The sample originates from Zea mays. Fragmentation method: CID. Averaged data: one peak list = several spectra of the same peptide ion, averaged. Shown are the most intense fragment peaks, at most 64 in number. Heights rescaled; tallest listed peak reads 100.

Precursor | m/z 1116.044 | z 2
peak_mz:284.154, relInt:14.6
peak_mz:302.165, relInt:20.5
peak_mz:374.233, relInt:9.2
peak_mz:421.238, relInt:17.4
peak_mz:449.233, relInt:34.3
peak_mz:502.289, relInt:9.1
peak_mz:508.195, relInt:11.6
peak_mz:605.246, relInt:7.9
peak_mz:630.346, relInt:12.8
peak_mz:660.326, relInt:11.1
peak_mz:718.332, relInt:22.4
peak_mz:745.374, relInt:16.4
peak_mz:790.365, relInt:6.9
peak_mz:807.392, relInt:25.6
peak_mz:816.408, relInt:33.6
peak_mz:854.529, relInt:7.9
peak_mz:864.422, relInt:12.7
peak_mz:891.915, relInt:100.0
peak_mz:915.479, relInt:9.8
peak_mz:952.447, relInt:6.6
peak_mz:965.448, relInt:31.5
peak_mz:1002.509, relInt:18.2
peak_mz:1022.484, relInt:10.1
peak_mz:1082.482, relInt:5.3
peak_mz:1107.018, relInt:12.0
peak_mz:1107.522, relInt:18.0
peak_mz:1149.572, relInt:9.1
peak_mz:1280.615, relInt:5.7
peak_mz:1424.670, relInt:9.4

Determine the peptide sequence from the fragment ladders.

The 2+ precursor at m/z 1116.044 corresponds to a neutral mass of 2230.073 Da.

We read the y series from the C-terminus, starting from water plus a proton (19.018):
y? 374.233: +355.215 = residues left unassigned
y? 502.289: +128.056 = Q
y? 630.346: +128.057 = Q
y? 745.374: +115.028 = D
y? 816.408: +71.034 = A
y? 915.479: +99.071 = V
y? 1002.509: +87.030 = S
y? 1149.572: +147.063 = F
y? 1280.615: +131.043 = M
y? 1424.670: +144.055 = a mass that would fit G + S
MH+ minus the last y ion: 806.41 = residues left unassigned

b ions, from the N-terminus, starting at a proton (1.007):
b? 302.165: +301.158 = residues left unassigned
b? 449.233: +147.068 = F
b? 660.326: +211.093 = a mass that would fit N + P
b? 807.392: +147.066 = F
b? 864.422: +57.030 = G
b? 1082.482: +218.060 = a mass that would fit A + M(+15.99), or M + S

b 864.422 plus y 1280.615 differs from the neutral mass plus two protons by 87.05 = S

Together the steps give <301.158>F<211.093>FGSMFSVADQQ<355.215>, with each open stretch written as its mass.

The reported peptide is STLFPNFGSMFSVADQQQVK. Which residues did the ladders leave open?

- STL: calculated 301.164, observed 301.158
- PN: calculated 211.096, observed 211.093
- QVK: calculated 355.222, observed 355.215
Peptide mass: 2230.073 Da (calculated).

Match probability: 99%
Peak labels: 891.915 is y16++, 449.233 is b4, 816.408 is y7, 965.448 is y17++, 807.392 is b7, 302.165 is b3, 1002.509 is y9, 1107.522 is parent-NH3++, 421.238 is a4, 745.374 is y6, 284.154 is b3-H2O, 630.346 is y5, 864.422 is b8, 1107.018 is parent-H2O++, 660.326 is b6, 915.479 is y8, 1424.670 is y13, 374.233 is y3, 502.289 is y4, 1149.572 is y10, 790.365 is b7-NH3, 1280.615 is y11, 1082.482 is b10